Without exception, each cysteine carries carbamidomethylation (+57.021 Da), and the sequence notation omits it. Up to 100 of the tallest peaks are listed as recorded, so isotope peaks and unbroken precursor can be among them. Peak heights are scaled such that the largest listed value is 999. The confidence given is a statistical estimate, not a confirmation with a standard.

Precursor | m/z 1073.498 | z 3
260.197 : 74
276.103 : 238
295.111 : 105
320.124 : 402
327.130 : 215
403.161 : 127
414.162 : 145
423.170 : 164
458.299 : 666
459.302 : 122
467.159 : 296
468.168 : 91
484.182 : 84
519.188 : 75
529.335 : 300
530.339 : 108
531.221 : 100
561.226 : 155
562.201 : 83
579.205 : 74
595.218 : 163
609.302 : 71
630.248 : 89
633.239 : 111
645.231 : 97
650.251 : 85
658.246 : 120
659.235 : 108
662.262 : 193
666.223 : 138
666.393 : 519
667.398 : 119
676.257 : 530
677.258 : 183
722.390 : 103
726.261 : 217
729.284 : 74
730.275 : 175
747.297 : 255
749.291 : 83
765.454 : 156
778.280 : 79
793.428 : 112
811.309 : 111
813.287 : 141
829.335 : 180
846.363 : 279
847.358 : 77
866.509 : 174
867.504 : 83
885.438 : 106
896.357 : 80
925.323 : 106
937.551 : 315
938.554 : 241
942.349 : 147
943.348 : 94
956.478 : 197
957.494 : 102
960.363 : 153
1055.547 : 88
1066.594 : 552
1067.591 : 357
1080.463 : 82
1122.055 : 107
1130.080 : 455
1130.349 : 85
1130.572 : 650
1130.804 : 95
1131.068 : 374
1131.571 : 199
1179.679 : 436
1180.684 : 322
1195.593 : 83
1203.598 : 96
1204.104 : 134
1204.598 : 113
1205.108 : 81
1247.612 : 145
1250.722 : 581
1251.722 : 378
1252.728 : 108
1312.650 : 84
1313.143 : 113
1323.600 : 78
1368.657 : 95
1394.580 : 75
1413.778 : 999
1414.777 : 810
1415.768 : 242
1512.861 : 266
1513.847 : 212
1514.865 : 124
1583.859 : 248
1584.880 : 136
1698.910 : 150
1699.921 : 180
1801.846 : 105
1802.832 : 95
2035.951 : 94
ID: GDFM[Oxidation]QMSFPDNSFDAVYAIEATVHAPTLK - secure, 99%
Modified residues: oxidation on M4
Molecular formula: C144H212N34O46S2
Calculated mass: 3217.4736 Da
Share of listed intensity explained: 74%
Cleavages seen: 20 of 28
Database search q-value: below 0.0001
Protein: Sterol 24-C-methyltransferase ERG6A (FG02783.1, I1RGC4)
Observed mass: 3217.472 Da
Assigned peaks:
* 260.20 = y2
* 276.10 = int M[Oxidation]Q
* 295.11 = int FM[Oxidation]
* 320.12 = b3
* 327.13 = int PDN
* 403.16 = b4-CH4SO
* 414.16 = int PDNS
* 423.17 = int FM[Oxidation]Q
* 458.30 = y4
* 459.30 = y4 M+1
* 467.16 = b4
* 529.34 = y5
* 530.34 = y5 M+1
* 531.22 = b5-CH4SO
* 595.22 = b5
* 662.26 = b6-CH4SO
* 666.39 = y6
* 667.40 = y6 M+1
* 676.26 = int PDNSFD
* 677.26 = int PDNSFD M+1
* 726.26 = b6
* 749.29 = b7-CH4SO
* 765.45 = y7
* 813.29 = b7
* 866.51 = y8
* 896.36 = b8-CH4SO
* 937.55 = y9
* 938.55 = y9 M+1
* 942.35 = b8-H2O
* 943.35 = b8-H2O M+1
* 960.36 = b8
* 1066.59 = y10
* 1067.59 = y10 M+1
* 1130.08 = y21²⁺
* 1130.57 = y21²⁺ M+1
* 1131.07 = y21²⁺ M+2
* 1131.57 = y21²⁺ M+3
* 1179.68 = y11
* 1180.68 = y11 M+1
* 1203.60 = y22²⁺
* 1204.10 = y22²⁺ M+1
* 1204.60 = y22²⁺ M+2
* 1205.11 = y22²⁺ M+3
* 1250.72 = y12
* 1251.72 = y12 M+1
* 1252.73 = y12 M+2
* 1312.65 = y24²⁺
* 1313.14 = y24²⁺ M+1
* 1413.78 = y13
* 1414.78 = y13 M+1
* 1415.77 = y13 M+2
* 1512.86 = y14
* 1583.86 = y15
* 1698.91 = y16
* 1699.92 = y16 M+1

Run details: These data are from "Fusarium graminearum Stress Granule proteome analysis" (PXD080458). Origin (species): Fusarium graminearum. Recorded for this sample: extract: stress granule-enriched fraction. Enzyme used for proteolysis: trypsin. MS used: Q Exactive.